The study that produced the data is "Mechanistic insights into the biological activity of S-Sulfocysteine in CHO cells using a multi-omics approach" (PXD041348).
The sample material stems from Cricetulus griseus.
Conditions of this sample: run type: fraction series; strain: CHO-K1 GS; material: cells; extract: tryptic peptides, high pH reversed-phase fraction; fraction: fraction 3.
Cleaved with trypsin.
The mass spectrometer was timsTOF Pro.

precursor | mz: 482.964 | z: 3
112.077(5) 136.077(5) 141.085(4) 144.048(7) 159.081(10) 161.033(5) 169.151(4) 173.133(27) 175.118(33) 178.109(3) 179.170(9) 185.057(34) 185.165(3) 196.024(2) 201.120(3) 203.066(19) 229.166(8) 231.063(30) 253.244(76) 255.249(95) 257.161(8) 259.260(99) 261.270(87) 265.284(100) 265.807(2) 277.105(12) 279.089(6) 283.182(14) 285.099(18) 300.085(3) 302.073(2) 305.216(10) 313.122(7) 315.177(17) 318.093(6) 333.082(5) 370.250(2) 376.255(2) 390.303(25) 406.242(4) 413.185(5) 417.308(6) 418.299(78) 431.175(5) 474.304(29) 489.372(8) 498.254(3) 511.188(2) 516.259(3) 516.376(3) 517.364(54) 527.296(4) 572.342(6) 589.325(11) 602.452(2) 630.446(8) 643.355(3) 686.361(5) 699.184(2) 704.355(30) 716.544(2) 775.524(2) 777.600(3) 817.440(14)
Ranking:
1) [+304.2071]-IVLIDDSIVR (prob. 99%)
PTMs: a TMTpro tag on the N-terminus; Calculated monoisotopic mass: 1445.8778 Da; Share of listed intensity explained: 29%; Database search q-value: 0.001; Organism: Cricetulus griseus; Stretches of unproven order: S7-V9
Identified fragments:
418.299,b1
517.364,b2
175.118,y1
704.355,y6
474.304,y4
390.303,a1
817.440,y7
589.325,y5
630.446,b3
257.161,y2-NH3
489.372,a2
318.093,DDS internal
431.175,IDDS internal
370.250,y3-NH3
602.452,a3